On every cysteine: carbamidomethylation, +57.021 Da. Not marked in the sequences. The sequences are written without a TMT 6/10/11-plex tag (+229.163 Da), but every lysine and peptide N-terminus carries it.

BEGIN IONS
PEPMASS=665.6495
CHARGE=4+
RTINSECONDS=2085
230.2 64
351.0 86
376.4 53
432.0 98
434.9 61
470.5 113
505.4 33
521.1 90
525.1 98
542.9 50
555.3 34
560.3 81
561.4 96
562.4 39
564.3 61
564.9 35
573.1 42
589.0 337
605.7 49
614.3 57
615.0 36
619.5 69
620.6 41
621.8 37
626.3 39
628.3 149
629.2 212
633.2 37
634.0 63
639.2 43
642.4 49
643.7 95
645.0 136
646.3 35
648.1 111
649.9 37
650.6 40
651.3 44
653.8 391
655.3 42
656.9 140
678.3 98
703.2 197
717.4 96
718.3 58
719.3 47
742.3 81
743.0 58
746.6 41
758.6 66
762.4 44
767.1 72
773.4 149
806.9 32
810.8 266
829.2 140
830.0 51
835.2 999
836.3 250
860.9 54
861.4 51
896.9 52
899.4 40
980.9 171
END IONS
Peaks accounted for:
mz,ion
376.4,y1
505.4,y2
432.0,y3^2
525.1,y5^2
560.3,y6^2
589.0,y7^2
653.8,y8^2
703.2,y9^2
810.8,y11^2
980.9,y15^2
773.4,y16^3
351.0,b2^2
470.5,b5^2
521.1,b6^2
628.3,b8^2
678.3,b9^2
742.3,b10^2
835.2,b13^2
Peptide: IKPAATSQVEGAGEKEK - 99%
Mods: only the fixed ones
Share of listed intensity explained: 53%
Cleavages seen: 13 of 16
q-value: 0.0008
Residues whose order the peaks leave open: P3-A5, S7-Q8

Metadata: The analysed material came from Mus musculus. The sample: strain: embryonic stem cells; material: cells; extract: CAPTURE2.0 biotin pull-down (biotinylated dCas9 with MIR-targeting sgRNAs). enzyme=trypsin. How were the spectra acquired? On Orbitrap Eclipse, using CID. Fragment tolerance: 0.5 m/z.